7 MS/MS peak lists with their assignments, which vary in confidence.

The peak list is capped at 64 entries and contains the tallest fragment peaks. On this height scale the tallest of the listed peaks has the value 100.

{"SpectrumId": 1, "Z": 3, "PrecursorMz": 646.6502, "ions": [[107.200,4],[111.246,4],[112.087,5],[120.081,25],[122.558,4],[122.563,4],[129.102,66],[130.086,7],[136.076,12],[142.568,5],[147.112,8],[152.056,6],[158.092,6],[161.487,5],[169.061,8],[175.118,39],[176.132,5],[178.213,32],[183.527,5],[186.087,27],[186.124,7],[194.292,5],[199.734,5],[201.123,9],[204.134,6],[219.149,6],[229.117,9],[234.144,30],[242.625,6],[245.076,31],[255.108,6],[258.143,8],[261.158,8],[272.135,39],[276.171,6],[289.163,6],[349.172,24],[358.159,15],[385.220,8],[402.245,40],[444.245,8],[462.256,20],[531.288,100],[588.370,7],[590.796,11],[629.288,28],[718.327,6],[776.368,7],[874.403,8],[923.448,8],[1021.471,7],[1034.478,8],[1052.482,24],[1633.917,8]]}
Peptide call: unknown
Observed mass: 1936.929 Da

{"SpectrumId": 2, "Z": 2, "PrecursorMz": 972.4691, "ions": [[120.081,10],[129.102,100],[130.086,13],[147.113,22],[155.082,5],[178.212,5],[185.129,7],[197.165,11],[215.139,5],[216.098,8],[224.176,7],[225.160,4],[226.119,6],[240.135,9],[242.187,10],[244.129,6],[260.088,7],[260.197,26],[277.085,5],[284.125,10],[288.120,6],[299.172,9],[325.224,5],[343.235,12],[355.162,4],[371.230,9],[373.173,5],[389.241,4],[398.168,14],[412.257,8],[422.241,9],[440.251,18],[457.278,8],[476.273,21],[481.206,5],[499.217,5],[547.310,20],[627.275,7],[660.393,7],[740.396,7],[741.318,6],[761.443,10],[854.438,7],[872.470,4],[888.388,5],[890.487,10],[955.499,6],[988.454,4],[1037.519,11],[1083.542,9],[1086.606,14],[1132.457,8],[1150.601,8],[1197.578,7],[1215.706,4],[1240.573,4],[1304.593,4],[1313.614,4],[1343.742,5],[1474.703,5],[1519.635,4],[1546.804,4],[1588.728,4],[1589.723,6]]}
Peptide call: no peptide assigned
Observed mass: 1942.924 Da

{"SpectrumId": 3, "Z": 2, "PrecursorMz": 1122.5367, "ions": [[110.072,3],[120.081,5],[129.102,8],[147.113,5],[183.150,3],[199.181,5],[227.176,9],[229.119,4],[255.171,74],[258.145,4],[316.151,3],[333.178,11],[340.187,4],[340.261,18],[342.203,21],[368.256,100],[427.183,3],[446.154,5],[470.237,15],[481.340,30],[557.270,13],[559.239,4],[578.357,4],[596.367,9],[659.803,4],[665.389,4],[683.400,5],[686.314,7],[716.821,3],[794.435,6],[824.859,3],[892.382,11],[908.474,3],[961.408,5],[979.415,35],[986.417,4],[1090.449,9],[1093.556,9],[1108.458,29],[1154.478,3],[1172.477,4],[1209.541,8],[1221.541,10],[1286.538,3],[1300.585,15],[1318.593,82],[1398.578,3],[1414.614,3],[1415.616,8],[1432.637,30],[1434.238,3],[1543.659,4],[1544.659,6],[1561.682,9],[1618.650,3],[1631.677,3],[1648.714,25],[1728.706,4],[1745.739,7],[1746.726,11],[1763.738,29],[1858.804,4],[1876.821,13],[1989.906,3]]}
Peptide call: no reliable match
Observed mass: 2243.059 Da

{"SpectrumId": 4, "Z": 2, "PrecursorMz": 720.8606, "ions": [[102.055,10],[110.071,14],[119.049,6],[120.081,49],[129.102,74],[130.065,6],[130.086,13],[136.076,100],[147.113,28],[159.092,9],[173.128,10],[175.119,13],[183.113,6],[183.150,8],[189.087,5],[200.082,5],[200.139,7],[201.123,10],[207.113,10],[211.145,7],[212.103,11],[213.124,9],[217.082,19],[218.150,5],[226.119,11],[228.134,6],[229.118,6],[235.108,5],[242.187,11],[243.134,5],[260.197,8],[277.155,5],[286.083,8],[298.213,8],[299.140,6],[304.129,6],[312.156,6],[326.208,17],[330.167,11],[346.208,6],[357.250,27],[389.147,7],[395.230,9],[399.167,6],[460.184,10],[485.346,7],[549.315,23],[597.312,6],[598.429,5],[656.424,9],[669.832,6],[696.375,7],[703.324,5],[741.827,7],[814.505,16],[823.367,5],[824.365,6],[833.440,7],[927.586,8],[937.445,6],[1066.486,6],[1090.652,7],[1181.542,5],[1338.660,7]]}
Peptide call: none found
Observed mass: 1439.707 Da

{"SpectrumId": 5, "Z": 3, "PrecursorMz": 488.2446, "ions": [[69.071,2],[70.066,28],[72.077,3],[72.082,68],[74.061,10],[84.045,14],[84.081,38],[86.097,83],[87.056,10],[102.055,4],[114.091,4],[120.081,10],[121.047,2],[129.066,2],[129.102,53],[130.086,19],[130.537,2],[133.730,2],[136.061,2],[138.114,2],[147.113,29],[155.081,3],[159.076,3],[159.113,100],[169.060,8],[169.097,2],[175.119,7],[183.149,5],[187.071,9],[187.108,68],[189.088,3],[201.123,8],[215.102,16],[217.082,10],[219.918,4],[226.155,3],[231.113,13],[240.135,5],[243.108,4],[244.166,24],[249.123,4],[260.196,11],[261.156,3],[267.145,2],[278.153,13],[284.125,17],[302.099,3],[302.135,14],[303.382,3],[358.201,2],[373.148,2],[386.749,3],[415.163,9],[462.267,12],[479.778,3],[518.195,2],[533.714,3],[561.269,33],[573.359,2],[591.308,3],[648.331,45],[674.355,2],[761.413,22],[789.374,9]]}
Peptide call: KFN(deam)KET(ph)FINIK (low, 50%); else KFNKET(ph)FIN(deam)IK (very low, 35%); else KFNKET(ph)FINIK selected as M+1 (very low, 10%)
Observed mass: 1461.712 Da
What each peak is (first sequence):
m/z 147.113: y1
m/z 74.061: y1^2
m/z 260.196: y2
m/z 244.166: y4^2
m/z 648.331: b5
m/z 129.102: y1-H2O
m/z 130.086: y1-NH3
m/z 84.045: imm(E-H2O)
m/z 84.081: imm(K-NH3)
m/z 86.097: imm(L/I)
m/z 87.056: imm(N)
m/z 102.055: imm(E)
m/z 120.081: imm(F)

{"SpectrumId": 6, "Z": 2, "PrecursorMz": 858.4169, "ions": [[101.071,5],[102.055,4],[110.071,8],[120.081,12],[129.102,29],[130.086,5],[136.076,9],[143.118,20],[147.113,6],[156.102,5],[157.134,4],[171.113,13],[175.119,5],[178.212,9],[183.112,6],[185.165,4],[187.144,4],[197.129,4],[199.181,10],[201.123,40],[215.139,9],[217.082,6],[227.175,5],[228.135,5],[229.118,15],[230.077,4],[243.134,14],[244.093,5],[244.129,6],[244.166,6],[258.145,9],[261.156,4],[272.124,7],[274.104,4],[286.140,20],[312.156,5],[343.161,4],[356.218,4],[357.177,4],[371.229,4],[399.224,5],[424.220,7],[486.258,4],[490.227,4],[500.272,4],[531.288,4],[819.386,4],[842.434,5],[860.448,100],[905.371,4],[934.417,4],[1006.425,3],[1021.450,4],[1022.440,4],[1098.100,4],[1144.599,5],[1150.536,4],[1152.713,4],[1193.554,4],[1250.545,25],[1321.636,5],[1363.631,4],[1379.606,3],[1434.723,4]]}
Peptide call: no peptide assigned
Observed mass: 1714.819 Da

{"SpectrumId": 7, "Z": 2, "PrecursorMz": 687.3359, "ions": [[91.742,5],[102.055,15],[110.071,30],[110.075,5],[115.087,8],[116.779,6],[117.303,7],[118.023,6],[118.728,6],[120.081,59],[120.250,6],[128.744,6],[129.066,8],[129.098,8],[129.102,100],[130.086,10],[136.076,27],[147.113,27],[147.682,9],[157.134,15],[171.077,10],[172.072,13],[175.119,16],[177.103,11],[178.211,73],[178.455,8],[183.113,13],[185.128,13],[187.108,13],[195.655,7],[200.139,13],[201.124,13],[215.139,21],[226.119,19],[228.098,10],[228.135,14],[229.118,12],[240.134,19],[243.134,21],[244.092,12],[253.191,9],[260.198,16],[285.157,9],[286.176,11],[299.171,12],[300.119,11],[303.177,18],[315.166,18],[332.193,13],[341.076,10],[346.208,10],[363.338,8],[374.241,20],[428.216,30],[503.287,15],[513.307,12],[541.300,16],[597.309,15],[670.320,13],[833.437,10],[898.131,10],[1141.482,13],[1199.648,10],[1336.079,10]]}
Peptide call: unidentified
Observed mass: 1372.657 Da

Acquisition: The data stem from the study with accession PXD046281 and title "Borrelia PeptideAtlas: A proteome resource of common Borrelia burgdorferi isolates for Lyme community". Origin (species): Borreliella burgdorferi.